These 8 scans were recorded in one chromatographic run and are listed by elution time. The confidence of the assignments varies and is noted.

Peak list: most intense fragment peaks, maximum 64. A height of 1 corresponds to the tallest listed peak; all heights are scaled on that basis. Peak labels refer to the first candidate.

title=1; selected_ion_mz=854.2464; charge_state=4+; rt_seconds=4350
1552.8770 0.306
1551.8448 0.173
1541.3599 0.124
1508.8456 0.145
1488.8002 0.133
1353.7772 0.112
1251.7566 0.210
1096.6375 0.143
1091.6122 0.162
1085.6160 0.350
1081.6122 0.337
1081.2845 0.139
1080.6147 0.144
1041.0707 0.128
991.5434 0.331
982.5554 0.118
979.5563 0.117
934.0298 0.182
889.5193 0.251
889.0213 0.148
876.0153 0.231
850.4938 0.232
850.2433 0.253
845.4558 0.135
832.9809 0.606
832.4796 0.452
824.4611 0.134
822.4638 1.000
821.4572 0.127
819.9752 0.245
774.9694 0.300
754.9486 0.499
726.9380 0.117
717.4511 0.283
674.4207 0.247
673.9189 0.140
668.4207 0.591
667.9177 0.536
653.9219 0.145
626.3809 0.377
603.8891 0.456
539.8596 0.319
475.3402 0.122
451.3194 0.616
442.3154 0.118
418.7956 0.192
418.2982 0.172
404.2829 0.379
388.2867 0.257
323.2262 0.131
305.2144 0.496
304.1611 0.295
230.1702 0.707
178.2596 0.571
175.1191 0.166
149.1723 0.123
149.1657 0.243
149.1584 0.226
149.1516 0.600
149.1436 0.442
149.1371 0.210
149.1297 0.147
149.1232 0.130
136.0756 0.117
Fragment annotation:
y1: 451.3194
y2++: 442.3154
y5: 1251.7566
y5++: 626.3809
y8++: 754.9486
y10++: 876.0153
b1: 404.2829
b2++: 418.7956
b3++: 475.3402
b4++: 539.8596
b5++: 603.8891
b6++: 667.9177
b7++: 717.4511
b8++: 774.9694
b9++: 832.4796
b10++: 889.0213
y6-H2O++: 673.9189
cleaved tag: 305.2144
b6++ isotope: 668.4207
b9++ isotope: 832.9809
b10++ isotope: 889.5193
Interpretation: (tmtpro)-VK(tmtpro)LEQQVDDLEGSLE(-h2o)QEK(tmtpro)K(tmtpro) (confidence 45%); alternatively (tmtpro)-VK(tmtpro)LEQQVDDLEGSLEQE(-h2o)K(tmtpro)K(tmtpro) (confidence 45%)
Precursor neutral mass: 3412.956 Da

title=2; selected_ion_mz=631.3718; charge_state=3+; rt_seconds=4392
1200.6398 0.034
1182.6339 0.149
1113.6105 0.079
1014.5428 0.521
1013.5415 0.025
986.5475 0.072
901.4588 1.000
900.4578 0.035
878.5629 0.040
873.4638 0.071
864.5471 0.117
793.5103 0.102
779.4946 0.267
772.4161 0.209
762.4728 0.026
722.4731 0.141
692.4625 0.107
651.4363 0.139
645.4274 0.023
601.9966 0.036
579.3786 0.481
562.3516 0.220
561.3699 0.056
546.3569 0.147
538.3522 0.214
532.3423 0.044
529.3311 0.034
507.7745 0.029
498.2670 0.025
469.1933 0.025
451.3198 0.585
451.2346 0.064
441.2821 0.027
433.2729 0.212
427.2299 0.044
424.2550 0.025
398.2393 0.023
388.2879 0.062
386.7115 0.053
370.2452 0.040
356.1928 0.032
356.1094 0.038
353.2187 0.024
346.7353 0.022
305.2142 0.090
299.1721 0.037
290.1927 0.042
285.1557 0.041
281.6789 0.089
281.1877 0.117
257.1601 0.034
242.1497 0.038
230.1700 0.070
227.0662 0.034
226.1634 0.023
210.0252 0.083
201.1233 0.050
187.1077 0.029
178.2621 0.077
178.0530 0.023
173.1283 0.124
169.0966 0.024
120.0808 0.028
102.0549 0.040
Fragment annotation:
y1: 451.3198
y1++: 226.1634
y2: 579.3786
y2++: 290.1927
y3: 692.4625
y3++: 346.7353
y4: 779.4946
y5: 878.5629
b1: 433.2729
b2: 546.3569
b4: 772.4161
b5: 901.4588
b6: 1014.5428
b7: 1113.6105
b8: 1200.6398
y2-H2O: 561.3699
y2-NH3: 562.3516
y2-NH3++: 281.6789
y4-NH3: 762.4728
b2-NH3: 529.3311
b8-H2O: 1182.6339
a5: 873.4638
a6: 986.5475
int VS-H2O: 169.0966
int SL-CO: 173.1283
int VS: 187.1077
int SL: 201.1233
int ED(-h2o): 227.0662
int LQ: 242.1497
int ED(-h2o)E: 356.1094
int LED(-h2o)E: 469.1933
imm E: 102.0549
cleaved tag: 305.2142
Interpretation: (tmtpro)-QLED(-h2o)ELVSLQK(tmtpro) (confidence 55%); alternatively (tmtpro)-QLE(-h2o)DELVSLQK(tmtpro) (confidence 35%)
From protein: Tropomyosin alpha-1 chain (Tpm1, P58771); Precursor neutral mass: 1891.094 Da

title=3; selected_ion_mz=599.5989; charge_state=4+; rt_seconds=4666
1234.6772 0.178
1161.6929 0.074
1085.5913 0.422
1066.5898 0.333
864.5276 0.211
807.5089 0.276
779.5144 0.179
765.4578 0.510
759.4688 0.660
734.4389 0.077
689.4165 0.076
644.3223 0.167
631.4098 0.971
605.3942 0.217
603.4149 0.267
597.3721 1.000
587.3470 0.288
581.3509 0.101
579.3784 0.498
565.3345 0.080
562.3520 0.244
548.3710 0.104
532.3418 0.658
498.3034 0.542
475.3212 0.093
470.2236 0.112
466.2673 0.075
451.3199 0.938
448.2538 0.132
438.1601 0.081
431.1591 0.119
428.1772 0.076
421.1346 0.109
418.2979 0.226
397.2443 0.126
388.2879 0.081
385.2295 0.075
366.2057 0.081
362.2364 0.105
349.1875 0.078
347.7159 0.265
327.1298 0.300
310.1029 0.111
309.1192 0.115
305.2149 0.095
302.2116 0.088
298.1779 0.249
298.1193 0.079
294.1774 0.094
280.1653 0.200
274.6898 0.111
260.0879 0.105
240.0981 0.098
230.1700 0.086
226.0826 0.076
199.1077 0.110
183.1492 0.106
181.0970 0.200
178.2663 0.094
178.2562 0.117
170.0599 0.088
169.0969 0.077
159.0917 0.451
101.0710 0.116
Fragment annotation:
y1: 451.3199
y2: 579.3784
y3: 765.4578
y4: 864.5276
y7: 1161.6929
y7++: 581.3509
b4: 498.3034
b5: 597.3721
b6++: 347.7159
b7: 807.5089
b10: 1066.5898
b12: 1234.6772
y2-NH3: 562.3520
a7: 779.5144
int SGD: 260.0879
int PIS-H2O: 280.1653
int PIS: 298.1779
int VPIS: 397.2443
int PAPTV: 466.2673
int PISGD: 470.2236
int PAPTVV: 565.3345
imm Q: 101.0710
imm W: 159.0917
cleaved tag: 305.2149
Interpretation: LRLDVPISGDPAPTVVWQK(tmtpro) (confidence 99%)
PTMs: a TMTpro tag on K19; Molecular formula: C104[13C]7H180N26[15N]2O30; From protein: Myosin-binding protein C, cardiac-type (Mybpc3, O70468); Precursor neutral mass: 2394.366 Da

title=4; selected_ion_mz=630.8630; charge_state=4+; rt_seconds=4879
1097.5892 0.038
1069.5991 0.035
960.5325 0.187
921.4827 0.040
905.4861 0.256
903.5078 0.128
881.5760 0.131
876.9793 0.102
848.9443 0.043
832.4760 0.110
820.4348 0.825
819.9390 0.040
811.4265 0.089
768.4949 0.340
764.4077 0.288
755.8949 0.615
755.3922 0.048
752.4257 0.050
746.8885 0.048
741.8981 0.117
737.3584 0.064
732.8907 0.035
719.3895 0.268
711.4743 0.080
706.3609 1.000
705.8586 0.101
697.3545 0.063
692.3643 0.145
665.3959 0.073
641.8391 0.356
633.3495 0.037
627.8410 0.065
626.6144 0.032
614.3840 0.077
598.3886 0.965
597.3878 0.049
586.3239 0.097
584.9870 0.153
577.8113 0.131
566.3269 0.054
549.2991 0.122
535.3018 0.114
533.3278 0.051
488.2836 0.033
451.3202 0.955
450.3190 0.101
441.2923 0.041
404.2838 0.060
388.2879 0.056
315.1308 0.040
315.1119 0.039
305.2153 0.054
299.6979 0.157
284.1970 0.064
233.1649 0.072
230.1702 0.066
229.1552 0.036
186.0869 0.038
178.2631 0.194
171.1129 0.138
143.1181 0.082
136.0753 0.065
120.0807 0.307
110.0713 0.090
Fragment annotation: none
Interpretation: none found
Precursor neutral mass: 2519.423 Da

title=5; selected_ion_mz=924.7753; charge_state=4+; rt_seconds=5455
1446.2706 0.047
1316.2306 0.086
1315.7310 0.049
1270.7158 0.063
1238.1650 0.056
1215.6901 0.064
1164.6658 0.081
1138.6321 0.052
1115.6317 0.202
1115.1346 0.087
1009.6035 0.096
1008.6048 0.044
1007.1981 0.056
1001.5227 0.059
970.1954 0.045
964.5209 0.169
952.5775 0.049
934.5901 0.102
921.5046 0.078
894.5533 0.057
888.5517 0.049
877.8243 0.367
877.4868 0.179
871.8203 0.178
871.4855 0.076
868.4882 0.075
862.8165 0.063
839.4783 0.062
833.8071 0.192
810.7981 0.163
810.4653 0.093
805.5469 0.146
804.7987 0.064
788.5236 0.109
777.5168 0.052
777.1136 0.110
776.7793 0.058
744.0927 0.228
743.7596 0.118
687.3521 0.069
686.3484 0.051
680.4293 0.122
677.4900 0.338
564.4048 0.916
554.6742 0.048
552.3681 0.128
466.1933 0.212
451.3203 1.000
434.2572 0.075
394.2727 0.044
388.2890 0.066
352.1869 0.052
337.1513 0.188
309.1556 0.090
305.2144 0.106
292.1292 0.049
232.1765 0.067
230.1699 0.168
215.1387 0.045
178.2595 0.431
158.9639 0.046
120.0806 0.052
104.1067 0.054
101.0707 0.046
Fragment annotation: none
Interpretation: no confident match
Precursor neutral mass: 3695.072 Da

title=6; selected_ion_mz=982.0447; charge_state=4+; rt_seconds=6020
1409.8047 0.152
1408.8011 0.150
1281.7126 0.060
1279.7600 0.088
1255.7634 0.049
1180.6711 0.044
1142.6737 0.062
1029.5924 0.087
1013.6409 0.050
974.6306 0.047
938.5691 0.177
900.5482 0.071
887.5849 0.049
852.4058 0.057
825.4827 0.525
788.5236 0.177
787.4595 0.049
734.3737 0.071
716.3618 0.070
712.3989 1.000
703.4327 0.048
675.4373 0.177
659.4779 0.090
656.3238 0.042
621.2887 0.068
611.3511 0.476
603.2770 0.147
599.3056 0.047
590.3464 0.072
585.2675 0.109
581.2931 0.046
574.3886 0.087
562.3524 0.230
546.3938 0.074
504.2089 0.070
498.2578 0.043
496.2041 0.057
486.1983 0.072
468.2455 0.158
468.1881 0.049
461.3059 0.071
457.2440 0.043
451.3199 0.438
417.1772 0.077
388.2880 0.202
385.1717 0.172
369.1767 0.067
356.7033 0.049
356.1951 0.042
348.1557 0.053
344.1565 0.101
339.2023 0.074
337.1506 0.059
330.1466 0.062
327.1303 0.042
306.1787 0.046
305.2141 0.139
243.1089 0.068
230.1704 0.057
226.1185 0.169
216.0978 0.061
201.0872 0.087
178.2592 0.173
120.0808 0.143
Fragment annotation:
y1: 451.3199
y2: 611.3511
y2++: 306.1787
y3: 712.3989
y3++: 356.7033
y4: 825.4827
y5: 938.5691
y7: 1180.6711
y8: 1281.7126
b2: 201.0872
b3: 348.1557
b6: 621.2887
b7: 734.3737
b9: 1279.7600
b10: 1408.8011
b3-H2O: 330.1466
b4-H2O: 417.1772
b5-H2O: 504.2089
b6-H2O: 603.2770
b7-H2O: 716.3618
int TN: 216.0978
int PQ: 226.1185
int NQ: 243.1089
int PQI: 339.2023
int TNQ: 344.1565
int NQL: 356.1951
int PTAD: 385.1717
int ITNQ: 457.2440
int EPQI: 468.2455
int PTADL: 498.2578
int IK(tmtpro): 546.3938
int K(tmtpro)E: 562.3524
int PTADLT: 599.3056
int IIK(tmtpro): 659.4779
int IK(tmtpro)E: 675.4373
int K(tmtpro)EPQ: 787.4595
int IIK(tmtpro)E: 788.5236
imm F: 120.0808
cleaved tag: 305.2141
b10 isotope: 1409.8047
Interpretation: EAFSSVIIK(tmtpro)EPQIEPTADLTGITNQLITC(cam)K(tmtpro) (confidence 90%)
PTMs: a TMTpro tag on K9, carbamidomethylation on C29 and a TMTpro tag on K30; Molecular formula: C162[13C]14H292N38[15N]4O55S; From protein: Titin (Ttn, A2ASS6); Precursor neutral mass: 3924.150 Da

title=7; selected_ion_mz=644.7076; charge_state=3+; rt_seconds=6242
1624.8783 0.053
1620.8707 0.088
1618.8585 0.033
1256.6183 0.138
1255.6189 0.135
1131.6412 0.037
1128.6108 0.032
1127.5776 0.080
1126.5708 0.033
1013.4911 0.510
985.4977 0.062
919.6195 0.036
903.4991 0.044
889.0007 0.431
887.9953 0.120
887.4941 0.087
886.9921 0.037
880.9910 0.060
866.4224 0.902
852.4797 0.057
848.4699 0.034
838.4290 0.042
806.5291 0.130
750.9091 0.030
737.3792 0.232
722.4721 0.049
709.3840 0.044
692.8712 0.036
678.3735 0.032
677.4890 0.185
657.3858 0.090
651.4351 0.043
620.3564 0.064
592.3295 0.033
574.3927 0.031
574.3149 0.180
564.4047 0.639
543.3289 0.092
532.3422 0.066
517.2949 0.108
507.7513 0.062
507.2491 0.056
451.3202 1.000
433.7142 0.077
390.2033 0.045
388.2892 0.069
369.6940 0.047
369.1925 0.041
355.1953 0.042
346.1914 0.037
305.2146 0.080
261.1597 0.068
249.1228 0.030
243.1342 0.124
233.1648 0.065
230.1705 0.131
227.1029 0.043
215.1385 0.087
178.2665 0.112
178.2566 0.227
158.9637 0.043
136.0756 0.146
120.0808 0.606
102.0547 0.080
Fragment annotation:
y1: 451.3202
y2: 564.4047
y3: 677.4890
y4: 806.5291
y5: 919.6195
b2: 517.2949
b3: 574.3149
b4: 737.3792
b5: 866.4224
b6: 1013.4911
b7: 1126.5708
b8: 1255.6189
a4: 709.3840
a5: 838.4290
a6: 985.4977
int LE-CO: 215.1385
int FL-CO: 233.1648
int LE: 243.1342
int FL: 261.1597
int EFL: 390.2033
imm E: 102.0547
imm F: 120.0808
imm Y: 136.0756
cleaved tag: 305.2146
b8 isotope: 1256.6183
Interpretation: (tmtpro)-PDGYEFLEILK(tmtpro) (confidence 99%)
PTMs: a TMTpro tag on the N-terminus and a TMTpro tag on K11; Molecular formula: C79[13C]14H144N14[15N]4O25; From protein: Calsequestrin-2 (Casq2, O09161); Precursor neutral mass: 1931.101 Da

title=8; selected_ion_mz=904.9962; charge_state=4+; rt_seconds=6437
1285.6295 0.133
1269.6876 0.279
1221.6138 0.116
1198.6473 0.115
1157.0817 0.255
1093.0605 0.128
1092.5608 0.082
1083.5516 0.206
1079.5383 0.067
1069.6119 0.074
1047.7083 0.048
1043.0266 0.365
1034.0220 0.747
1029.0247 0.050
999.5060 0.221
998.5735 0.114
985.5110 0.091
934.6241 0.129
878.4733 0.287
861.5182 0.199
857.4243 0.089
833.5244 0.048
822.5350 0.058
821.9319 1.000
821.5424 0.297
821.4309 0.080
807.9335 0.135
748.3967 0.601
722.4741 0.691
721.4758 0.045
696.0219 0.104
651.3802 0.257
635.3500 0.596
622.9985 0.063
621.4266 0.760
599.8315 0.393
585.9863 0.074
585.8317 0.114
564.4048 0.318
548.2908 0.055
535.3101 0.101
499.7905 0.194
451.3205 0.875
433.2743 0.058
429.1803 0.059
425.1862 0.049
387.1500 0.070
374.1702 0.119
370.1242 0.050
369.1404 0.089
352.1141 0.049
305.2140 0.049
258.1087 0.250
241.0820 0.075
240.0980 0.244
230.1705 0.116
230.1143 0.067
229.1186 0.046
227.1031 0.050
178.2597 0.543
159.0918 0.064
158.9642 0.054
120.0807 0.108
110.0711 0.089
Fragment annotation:
y1: 451.3205
y2: 564.4048
y3: 621.4266
y4: 722.4741
y5: 821.5424
y6: 934.6241
y7: 1047.7083
b1: 433.2743
b3: 651.3802
b5: 861.5182
b6: 998.5735
b6++: 499.7905
b7: 1069.6119
b7++: 535.3101
b8: 1198.6473
b8++: 599.8315
b9: 1269.6876
b9++: 635.3500
b11++: 748.3967
b12++: 821.9319
b13++: 878.4733
b15++: 999.5060
b16++: 1043.0266
b17++: 1092.5608
b18++: 1157.0817
b20++: 1285.6295
b16-H2O++: 1034.0220
b17-H2O++: 1083.5516
a5: 833.5244
int PE: 227.1031
int VE: 229.1186
int EQ-CO: 230.1143
int EQ-H2O: 240.0980
int EQ: 258.1087
int EQE-H2O: 369.1404
int PEF: 374.1702
int EQE: 387.1500
int E(-h2o)MSV: 429.1803
imm H: 110.0711
imm F: 120.0807
cleaved tag: 305.2140
b17++ isotope: 1093.0605
Interpretation: (tmtpro)-QFAPIHAEAPEFIE(-h2o)MSVEQEILVTGIK(tmtpro) (confidence 75%); alternatively (tmtpro)-QFAPIHAEAPEFIEMS(-h2o)VEQEILVTGIK(tmtpro) (confidence 10%)
From protein: ATP synthase F(1) complex catalytic subunit beta, mitochondrial (Atp5f1b, P56480); Precursor neutral mass: 3615.956 Da

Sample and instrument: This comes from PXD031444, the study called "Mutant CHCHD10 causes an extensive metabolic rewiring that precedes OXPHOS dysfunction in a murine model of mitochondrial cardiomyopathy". The sample was prepared from Mus musculus. Peptides were generated by digestion with trypsin. Acquired on Orbitrap Fusion Lumos with HCD.